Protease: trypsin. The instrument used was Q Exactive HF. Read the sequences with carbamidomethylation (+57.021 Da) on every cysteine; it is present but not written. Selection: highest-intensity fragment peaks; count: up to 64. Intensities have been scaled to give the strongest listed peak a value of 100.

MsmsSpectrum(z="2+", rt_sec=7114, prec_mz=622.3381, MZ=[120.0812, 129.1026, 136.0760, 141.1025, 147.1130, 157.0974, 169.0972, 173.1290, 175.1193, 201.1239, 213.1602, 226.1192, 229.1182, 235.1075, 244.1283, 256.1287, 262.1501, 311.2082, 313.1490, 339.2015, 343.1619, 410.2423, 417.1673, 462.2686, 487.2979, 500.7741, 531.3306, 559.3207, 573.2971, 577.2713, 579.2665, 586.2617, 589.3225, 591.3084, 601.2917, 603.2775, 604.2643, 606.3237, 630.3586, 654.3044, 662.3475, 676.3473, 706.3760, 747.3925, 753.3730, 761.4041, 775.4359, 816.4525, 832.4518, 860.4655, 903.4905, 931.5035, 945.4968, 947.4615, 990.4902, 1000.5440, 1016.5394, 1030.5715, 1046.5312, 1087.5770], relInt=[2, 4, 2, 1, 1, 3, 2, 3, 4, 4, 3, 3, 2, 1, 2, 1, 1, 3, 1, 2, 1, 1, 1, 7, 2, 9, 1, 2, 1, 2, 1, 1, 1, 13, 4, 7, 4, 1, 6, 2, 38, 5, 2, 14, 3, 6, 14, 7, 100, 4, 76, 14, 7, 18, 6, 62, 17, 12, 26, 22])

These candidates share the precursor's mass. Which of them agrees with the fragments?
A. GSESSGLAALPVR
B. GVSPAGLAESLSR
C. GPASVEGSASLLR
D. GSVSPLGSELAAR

Answer: B

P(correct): 99%
Annotated peaks:
y1: 175.12
y2: 262.15
y4: 462.27
y5: 591.31
y6: 662.35
y7: 775.44
y8: 832.45
y9: 903.49
y10: 1000.54
y10++: 500.77
y11: 1087.58
b2: 157.10
b3: 244.13
y5-H2O: 573.30
b3-H2O: 226.12
a2: 129.10
internal PA-CO: 141.10
internal PA: 169.10
internal SL-CO: 173.13
internal SL: 201.12
internal SPA: 256.13
internal SPAG: 313.15
internal PAGL: 339.20
internal PAGLA: 410.24